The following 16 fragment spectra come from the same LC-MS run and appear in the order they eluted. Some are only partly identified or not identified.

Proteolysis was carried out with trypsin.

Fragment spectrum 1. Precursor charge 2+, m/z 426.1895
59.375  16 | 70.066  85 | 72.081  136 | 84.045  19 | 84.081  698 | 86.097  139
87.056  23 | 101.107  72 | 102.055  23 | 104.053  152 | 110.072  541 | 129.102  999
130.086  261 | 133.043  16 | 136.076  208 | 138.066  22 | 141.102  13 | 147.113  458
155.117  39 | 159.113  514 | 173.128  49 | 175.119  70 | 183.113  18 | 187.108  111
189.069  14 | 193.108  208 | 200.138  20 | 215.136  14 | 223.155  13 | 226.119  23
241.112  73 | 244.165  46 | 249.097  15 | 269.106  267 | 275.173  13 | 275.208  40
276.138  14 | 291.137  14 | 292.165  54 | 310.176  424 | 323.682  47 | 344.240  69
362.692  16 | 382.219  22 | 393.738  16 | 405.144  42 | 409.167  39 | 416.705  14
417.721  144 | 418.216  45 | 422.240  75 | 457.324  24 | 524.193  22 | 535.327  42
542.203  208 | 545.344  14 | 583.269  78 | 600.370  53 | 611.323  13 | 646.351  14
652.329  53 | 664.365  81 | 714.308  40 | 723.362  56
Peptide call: HMGTDYK - 0.40
Peak annotations:
147.11  y1
310.18  y2
583.27  y5
714.31  y6
269.11  b2
542.20  b5
129.10  y1-H2O
130.09  y1-NH3
292.17  y2-H2O
409.17  b4-H2O
524.19  b5-H2O
241.11  a2
405.14  int. MGTD
84.08  immonium K-NH3
101.11  immonium K
104.05  immonium M
110.07  immonium H
136.08  immonium Y

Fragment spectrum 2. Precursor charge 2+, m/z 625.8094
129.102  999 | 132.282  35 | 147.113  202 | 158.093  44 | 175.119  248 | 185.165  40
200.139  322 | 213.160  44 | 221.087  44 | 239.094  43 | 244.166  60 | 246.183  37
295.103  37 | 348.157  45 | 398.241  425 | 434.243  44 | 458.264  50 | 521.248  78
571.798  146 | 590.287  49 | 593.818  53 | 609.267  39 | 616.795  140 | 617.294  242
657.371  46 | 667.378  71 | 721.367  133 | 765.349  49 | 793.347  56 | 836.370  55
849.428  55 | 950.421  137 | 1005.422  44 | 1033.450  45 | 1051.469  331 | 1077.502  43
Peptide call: AKTNADTDGMVK - 0.90
Modifications: none | Formula: C50H87N15O20S | Monoisotopic mass: 1249.5973 Da | Explained intensity: 59% | From protein: Dihydrolipoyl dehydrogenase, mitochondrial (DLD, P09622) | Location: 429-440 | Stretches of unproven order: D6-D8, G9-M10
Peak annotations:
147.11  y1
246.18  y2
434.24  y4
765.35  y7
836.37  y8
950.42  y9
1051.47  y10
590.29  y11++
200.14  b2
1005.42  b10
129.10  y1-H2O
1033.45  y10-H2O
616.80  prec-H2O++
617.29  prec-NH3++

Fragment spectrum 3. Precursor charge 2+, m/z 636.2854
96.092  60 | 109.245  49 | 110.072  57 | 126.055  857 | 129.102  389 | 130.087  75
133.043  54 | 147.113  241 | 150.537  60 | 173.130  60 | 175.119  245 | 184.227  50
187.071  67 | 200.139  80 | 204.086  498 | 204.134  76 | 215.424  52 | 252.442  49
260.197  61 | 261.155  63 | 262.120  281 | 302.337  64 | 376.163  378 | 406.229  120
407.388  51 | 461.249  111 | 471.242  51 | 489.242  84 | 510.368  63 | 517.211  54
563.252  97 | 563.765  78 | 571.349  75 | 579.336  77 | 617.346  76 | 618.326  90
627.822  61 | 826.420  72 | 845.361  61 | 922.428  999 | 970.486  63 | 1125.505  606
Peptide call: unknown

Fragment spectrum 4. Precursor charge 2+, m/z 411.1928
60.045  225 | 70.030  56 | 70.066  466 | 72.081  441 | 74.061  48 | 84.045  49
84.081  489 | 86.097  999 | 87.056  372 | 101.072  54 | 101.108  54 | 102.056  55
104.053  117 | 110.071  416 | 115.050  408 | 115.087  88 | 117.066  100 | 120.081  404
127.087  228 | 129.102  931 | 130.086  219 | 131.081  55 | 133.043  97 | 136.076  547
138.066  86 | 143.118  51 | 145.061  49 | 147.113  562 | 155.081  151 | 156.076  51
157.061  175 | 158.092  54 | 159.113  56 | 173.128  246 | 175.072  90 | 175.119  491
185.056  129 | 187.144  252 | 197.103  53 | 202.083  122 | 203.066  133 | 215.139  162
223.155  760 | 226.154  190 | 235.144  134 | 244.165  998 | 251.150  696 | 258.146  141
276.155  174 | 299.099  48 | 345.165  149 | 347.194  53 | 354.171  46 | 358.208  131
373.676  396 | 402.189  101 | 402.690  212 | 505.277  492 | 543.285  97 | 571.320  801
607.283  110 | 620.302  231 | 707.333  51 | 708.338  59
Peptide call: GGSDFNPK - 0.95
Modifications: none | Formula: C35H52N10O13 | Monoisotopic mass: 820.3715 Da | Explained intensity: 45% | Stretches of unproven order: none
Peak annotations:
147.11  y1
244.17  y2
358.21  y3
505.28  y4
620.30  y5
707.33  y6
354.17  y6++
115.05  b2
202.08  b3
129.10  y1-H2O
130.09  y1-NH3
226.15  y2-H2O
345.17  y6-H2O++
373.68  y7-H2O++
299.10  b4-H2O
87.06  a2
402.19  prec-H2O++
60.05  immonium S
70.07  immonium P
84.08  immonium K-NH3
101.11  immonium K
120.08  immonium F

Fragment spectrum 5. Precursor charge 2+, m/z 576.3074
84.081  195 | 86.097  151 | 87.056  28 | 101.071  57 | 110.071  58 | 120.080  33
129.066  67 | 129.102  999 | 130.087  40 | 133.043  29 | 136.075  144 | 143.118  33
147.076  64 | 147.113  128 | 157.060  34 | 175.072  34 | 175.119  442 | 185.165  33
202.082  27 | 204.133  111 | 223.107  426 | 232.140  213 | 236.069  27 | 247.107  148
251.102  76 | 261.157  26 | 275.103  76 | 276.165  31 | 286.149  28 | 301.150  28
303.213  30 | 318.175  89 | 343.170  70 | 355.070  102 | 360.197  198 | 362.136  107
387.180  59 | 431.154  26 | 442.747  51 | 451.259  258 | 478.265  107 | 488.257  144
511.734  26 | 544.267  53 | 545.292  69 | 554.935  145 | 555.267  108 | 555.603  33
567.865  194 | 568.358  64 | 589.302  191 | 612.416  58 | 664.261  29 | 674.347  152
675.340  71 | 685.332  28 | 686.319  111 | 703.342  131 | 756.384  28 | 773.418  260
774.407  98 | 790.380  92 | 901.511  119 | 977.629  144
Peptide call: SYKVENLNGK - 0.85
Modifications: none | Formula: C50H82N14O17 | Monoisotopic mass: 1150.5982 Da | Explained intensity: 51% | Stretches of unproven order: S1-Y2, E5-L7
Peak annotations:
147.11  y1
204.13  y2
318.18  y3
674.35  y6
773.42  y7
901.51  y8
451.26  y8++
251.10  b2
478.27  b4
129.10  y1-H2O
130.09  y1-NH3
301.15  y3-NH3
756.38  y7-NH3
442.75  y8-NH3++
589.30  b5-H2O
703.34  b6-H2O
223.11  a2
84.08  immonium K-NH3
86.10  immonium L/I
87.06  immonium N
136.08  immonium Y

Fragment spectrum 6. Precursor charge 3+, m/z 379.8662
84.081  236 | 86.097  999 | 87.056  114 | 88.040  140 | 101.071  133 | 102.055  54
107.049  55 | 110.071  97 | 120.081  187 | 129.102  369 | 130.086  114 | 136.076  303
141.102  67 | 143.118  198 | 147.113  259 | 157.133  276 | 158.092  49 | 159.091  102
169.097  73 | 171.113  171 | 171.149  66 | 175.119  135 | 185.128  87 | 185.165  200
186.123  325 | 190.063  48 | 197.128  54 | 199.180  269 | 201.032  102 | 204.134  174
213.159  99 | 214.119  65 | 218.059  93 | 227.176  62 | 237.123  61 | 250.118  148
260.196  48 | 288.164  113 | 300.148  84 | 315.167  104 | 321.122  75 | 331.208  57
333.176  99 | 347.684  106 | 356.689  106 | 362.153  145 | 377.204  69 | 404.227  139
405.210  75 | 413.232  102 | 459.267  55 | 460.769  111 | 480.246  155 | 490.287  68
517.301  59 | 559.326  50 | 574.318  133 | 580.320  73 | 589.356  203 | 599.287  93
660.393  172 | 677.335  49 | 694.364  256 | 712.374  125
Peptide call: GC(cam)LINYNRK - 0.95
Modifications: carbamidomethylation on C2 | Formula: C48H80N16O14S | Monoisotopic mass: 1136.5761 Da | Explained intensity: 37% | Stretches of unproven order: G1-C2, Y6-R8
Peak annotations:
147.11  y1
580.32  y4
694.36  y5
347.68  y5++
404.23  y6++
460.77  y7++
218.06  b2
129.10  y1-H2O
130.09  y1-NH3
677.34  y5-NH3
190.06  a2
84.08  immonium K-NH3
86.10  immonium L/I
87.06  immonium N
136.08  immonium Y

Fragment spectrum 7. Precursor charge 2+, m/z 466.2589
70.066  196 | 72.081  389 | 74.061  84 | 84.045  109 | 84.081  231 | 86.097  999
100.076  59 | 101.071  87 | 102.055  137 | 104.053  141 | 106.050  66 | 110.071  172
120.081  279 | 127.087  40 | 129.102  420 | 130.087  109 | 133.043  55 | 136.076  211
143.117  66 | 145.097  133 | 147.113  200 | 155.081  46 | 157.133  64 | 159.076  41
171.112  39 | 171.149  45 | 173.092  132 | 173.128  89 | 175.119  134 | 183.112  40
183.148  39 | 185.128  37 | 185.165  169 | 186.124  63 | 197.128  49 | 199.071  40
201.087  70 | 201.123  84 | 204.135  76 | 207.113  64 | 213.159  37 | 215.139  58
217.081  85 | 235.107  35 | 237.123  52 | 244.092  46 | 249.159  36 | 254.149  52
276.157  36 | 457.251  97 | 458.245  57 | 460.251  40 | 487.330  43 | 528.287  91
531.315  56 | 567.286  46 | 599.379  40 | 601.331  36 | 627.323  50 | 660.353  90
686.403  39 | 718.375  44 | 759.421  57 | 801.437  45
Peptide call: ATVEALAEK - 0.80
Peak annotations:
147.11  y1
276.16  y2
531.32  y5
660.35  y6
759.42  y7
173.09  b2
129.10  y1-H2O
130.09  y1-NH3
155.08  b2-H2O
254.15  b3-H2O
145.10  a2
457.25  prec-H2O++
72.08  immonium V
74.06  immonium T
84.05  immonium E-H2O
84.08  immonium K-NH3
86.10  immonium L/I
102.06  immonium E

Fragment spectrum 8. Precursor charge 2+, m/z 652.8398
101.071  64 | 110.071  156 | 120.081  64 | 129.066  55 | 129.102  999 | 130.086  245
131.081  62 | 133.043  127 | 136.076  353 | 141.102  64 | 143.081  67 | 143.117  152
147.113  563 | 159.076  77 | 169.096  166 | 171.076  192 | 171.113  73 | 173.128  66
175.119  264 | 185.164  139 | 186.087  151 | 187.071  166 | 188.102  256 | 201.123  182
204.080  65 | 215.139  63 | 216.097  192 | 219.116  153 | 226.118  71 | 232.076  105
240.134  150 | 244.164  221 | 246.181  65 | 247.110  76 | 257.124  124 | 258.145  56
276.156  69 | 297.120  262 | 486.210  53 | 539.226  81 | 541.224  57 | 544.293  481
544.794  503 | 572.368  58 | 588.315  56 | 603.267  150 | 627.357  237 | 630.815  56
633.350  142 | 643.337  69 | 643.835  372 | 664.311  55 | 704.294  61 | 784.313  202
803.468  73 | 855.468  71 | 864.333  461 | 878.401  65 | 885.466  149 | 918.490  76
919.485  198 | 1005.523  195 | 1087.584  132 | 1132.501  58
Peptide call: EGLSDGLSAAKEK - 0.95
Modifications: none | Formula: C54H93N15O22 | Monoisotopic mass: 1303.6620 Da | Explained intensity: 30% | Stretches of unproven order: G6-L7, S8-K11
Peak annotations:
147.11  y1
276.16  y2
633.35  y6
803.47  y8
918.49  y9
1005.52  y10
588.32  y12++
187.07  b2
129.10  y1-H2O
130.09  y1-NH3
258.15  y2-H2O
541.22  b6-H2O
159.08  a2
643.84  prec-H2O++

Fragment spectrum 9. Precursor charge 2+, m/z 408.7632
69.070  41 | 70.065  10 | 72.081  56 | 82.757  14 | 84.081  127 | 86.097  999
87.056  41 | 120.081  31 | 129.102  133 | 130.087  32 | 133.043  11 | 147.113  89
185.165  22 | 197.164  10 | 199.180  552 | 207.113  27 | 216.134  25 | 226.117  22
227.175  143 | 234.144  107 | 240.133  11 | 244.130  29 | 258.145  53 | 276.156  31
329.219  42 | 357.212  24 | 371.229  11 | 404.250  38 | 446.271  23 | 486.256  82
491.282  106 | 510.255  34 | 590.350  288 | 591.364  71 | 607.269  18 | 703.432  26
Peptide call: IIVSGISK - 0.95
Modifications: none | Formula: C37H69N9O11 | Monoisotopic mass: 815.5117 Da | Explained intensity: 86% | Stretches of unproven order: G5-I6
Peak annotations:
147.11  y1
234.14  y2
404.25  y4
491.28  y5
590.35  y6
703.43  y7
227.18  b2
129.10  y1-H2O
130.09  y1-NH3
216.13  y2-H2O
329.22  y3-H2O
199.18  a2
226.12  int. VSG-H2O
240.13  int. SGI-H2O
244.13  int. VSG
258.15  int. SGI
357.21  int. IVSG
72.08  immonium V
84.08  immonium K-NH3
86.10  immonium L/I

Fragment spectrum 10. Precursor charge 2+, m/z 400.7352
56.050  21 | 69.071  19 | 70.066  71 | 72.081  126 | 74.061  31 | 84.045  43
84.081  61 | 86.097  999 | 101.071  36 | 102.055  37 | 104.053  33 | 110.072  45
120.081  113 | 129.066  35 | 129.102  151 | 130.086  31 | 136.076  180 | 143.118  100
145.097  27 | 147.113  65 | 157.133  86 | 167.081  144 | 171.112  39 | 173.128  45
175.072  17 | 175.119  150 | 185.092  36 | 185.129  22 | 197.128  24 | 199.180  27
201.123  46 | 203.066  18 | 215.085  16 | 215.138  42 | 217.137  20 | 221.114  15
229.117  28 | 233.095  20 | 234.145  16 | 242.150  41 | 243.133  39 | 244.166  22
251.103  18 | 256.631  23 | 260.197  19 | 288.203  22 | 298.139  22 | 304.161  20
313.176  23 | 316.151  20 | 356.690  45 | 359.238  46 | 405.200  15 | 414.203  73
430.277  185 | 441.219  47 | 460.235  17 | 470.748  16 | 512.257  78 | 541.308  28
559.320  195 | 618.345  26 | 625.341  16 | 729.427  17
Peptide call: AGLEAALR - 0.95
Modifications: none | Formula: C34H61N11O11 | Monoisotopic mass: 799.4552 Da | Explained intensity: 53% | Stretches of unproven order: none
Peak annotations:
175.12  y1
288.20  y2
359.24  y3
430.28  y4
559.32  y5
729.43  y7
129.07  b2
242.15  b3
541.31  y5-H2O
101.07  a2
143.12  int. GL-CO
157.13  int. AL-CO
171.11  int. GL
185.13  int. AL
215.14  int. LE-CO
243.13  int. LE
84.05  immonium E-H2O
86.10  immonium L/I
102.06  immonium E

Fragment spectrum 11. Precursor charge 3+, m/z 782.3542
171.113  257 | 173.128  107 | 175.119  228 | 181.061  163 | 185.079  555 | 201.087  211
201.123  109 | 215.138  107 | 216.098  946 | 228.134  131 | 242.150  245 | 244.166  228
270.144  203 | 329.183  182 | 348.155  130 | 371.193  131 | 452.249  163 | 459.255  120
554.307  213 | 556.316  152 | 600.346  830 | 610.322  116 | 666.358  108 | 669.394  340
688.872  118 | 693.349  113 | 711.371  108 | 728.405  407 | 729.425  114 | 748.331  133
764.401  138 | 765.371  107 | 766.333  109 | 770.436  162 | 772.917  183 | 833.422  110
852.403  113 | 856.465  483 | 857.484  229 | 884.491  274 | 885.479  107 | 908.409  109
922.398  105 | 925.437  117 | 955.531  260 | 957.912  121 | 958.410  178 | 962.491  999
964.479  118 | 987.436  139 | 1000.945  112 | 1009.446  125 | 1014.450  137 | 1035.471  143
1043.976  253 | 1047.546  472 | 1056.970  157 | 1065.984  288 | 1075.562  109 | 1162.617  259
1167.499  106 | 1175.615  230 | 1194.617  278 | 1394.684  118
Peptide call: unidentified

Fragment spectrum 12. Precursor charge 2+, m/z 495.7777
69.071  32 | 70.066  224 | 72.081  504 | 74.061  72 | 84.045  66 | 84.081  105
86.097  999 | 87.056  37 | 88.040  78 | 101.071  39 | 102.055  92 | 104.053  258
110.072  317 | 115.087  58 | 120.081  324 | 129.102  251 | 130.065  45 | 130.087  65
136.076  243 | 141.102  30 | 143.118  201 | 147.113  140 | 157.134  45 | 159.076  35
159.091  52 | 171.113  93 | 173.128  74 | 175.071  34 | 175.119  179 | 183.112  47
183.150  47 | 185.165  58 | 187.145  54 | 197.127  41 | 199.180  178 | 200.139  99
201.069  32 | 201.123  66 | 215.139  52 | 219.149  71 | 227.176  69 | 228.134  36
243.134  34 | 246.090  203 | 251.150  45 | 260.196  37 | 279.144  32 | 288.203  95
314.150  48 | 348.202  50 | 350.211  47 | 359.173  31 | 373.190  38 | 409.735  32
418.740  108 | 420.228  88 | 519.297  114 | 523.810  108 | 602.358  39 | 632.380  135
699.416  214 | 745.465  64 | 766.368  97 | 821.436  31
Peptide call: MNILVC(cam)IK - 0.95
Modifications: carbamidomethylation on C6 | Formula: C43H79N11O11S2 | Monoisotopic mass: 989.5402 Da | Explained intensity: 42% | Stretches of unproven order: M1-N2
Peak annotations:
147.11  y1
260.20  y2
420.23  y3
519.30  y4
632.38  y5
745.47  y6
246.09  b2
359.17  b3
129.10  y1-H2O
130.09  y1-NH3
373.19  int. LVC(cam)
72.08  immonium V
84.08  immonium K-NH3
86.10  immonium L/I
87.06  immonium N
104.05  immonium M

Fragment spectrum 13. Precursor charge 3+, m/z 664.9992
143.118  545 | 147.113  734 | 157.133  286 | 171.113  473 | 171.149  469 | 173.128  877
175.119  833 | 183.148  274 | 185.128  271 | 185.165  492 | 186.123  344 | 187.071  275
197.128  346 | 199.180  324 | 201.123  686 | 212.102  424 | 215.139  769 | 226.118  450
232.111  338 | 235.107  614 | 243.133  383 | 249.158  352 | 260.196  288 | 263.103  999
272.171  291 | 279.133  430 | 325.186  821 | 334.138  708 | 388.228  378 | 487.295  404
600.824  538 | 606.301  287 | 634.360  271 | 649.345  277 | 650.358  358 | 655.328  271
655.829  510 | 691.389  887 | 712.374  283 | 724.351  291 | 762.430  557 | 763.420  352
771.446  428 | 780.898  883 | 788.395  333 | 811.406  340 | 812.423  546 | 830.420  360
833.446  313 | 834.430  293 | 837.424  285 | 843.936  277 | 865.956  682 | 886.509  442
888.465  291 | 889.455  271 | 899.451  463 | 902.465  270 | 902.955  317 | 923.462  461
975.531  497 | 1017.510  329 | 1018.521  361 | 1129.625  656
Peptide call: FDAVIEFSHLDKEDLSK - 0.75
Peak annotations:
147.11  y1
834.43  y7
724.35  y12++
780.90  y13++
830.42  y14++
865.96  y15++
923.46  y16++
263.10  b2
334.14  b3
235.11  a2

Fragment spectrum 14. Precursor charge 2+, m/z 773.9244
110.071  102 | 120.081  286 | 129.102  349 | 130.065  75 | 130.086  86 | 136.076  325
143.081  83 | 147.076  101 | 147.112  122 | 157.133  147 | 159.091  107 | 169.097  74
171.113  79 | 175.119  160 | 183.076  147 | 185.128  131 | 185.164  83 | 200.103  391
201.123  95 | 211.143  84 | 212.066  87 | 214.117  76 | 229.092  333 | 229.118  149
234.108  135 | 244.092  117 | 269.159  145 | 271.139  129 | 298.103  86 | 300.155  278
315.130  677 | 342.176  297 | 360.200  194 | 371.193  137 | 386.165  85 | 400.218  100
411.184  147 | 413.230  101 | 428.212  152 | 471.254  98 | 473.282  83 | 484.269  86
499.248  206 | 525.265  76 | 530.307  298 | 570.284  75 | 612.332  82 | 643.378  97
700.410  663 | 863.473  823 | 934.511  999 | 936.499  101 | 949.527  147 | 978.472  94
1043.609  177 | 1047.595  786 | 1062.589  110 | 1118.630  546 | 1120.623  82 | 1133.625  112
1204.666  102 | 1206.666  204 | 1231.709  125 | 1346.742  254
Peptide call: unidentified
Seems to contain ions of: AQDLALAYGLGIGGAR/2 at m/z 773.42, with y1 175.12, b2 200.10, b3 315.13, y4 360.20, b4 428.21, y5 473.28, b5 499.25, y6 530.31, b6 612.33, y8 700.41, y9 863.47, y10 934.51, y11 1047.60, y12 1118.63, y13 1231.71, y14 1346.74

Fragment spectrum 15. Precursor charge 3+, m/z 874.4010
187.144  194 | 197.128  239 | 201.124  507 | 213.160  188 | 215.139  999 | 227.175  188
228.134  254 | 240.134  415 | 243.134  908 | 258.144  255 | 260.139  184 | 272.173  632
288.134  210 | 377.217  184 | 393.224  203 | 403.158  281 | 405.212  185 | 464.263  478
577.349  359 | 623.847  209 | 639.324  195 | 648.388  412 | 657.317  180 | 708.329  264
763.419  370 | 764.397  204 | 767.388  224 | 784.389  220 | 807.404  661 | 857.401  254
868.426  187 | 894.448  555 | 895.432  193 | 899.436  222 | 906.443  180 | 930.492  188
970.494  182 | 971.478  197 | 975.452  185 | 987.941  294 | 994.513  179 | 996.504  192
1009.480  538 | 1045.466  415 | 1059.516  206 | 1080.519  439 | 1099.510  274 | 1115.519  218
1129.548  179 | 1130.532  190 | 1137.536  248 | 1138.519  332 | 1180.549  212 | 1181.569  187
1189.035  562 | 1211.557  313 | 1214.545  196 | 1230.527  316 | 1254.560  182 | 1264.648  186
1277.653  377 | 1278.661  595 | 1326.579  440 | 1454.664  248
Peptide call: no confident match

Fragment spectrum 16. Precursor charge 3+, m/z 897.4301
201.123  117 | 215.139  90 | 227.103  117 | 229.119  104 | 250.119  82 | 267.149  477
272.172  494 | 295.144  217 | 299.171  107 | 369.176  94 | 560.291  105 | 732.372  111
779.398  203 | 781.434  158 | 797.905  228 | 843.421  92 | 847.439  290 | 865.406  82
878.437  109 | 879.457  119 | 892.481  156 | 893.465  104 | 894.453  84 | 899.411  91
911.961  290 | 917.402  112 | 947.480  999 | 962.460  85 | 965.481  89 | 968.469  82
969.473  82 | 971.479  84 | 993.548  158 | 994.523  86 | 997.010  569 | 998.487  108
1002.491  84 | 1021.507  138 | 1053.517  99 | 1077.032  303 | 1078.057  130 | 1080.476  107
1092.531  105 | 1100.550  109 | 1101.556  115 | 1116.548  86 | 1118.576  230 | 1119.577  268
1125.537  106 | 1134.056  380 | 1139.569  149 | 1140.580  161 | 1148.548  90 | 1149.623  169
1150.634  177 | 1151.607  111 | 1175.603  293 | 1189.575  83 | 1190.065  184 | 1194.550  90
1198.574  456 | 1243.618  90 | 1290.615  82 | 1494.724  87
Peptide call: FFENC(cam)VAEVMNLAGDYSELAVRR - 0.90
Modifications: carbamidomethylation on C5 | Formula: C117H180N32O37S2 | Monoisotopic mass: 2689.2629 Da | Explained intensity: 46% | Stretches of unproven order: M10-D15, Y16-R23
Peak annotations:
993.55  y8
797.91  y14++
847.44  y15++
911.96  y16++
947.48  y17++
997.01  y18++
1077.03  y19++
1134.06  y20++
1198.57  y21++
295.14  b2
1125.54  y20-NH3++
1189.58  y21-H2O++
1190.07  y21-NH3++
267.15  a2
201.12  int. EV-CO
229.12  int. EV
299.17  int. NLA